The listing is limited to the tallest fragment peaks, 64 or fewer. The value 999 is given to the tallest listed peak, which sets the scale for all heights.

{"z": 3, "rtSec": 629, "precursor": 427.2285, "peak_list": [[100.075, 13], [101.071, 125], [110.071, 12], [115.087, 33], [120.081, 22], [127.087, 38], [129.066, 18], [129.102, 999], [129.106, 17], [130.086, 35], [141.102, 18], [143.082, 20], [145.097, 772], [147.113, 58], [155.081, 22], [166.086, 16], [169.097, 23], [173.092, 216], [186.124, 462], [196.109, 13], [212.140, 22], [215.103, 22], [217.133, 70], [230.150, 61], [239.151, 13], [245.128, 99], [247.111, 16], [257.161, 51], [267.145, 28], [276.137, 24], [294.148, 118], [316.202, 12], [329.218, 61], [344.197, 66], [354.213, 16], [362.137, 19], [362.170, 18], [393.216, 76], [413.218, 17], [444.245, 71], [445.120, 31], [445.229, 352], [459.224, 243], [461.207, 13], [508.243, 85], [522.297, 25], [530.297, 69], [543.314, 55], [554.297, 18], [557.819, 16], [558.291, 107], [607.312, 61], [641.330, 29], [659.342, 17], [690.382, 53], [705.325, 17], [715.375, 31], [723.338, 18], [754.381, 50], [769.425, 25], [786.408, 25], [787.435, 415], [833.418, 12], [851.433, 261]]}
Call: TAAGKPFVDVM[+15.9949]K (confident)
Formula: C57H94N14O17S | Precursor error: -0.4 ppm | Backbone bonds with an ion: 8 of 11 | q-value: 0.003 | Protein: Fructose-bisphosphate aldolase (LOC111013656, A0A6J1CS08) | Precursor neutral mass: 1278.664 Da
Ion assignments:
129.102  y1-H2O
145.097  a2
787.435  y7-CH4SO
851.433  y7
459.224  internal PFVD
173.092  b2
294.148  y2
558.291  internal PFVDV
508.243  y4
393.216  y3
444.245  y4-CH4SO
344.197  internal PFV
607.312  y5
329.218  y3-CH4SO
230.150  y2-CH4SO
147.113  y1
543.314  y5-CH4SO
690.382  y6-CH4SO
257.161  internal AGK
754.381  y6
130.086  y1-NH3
522.297  y10-CH4SO²⁺
276.137  y2-H2O
155.081  b2-H2O
120.081  Imm-F
362.137  internal DVM[+15.9949]
362.170  internal FVD
554.297  y10²⁺
705.325  internal PFVDVM[+15.9949]
354.213  internal AGKP
461.207  internal VDVM[+15.9949]
833.418  y7-H2O

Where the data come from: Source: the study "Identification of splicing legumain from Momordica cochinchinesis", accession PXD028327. This sample is of Momordica cochinchinensis origin. Recorded for this sample: material: seed; extract: purified legumain fraction, SDS-PAGE gel band. The enzyme used for digestion was trypsin. Acquisition details: instrument LTQ Orbitrap Elite, fragmentation HCD.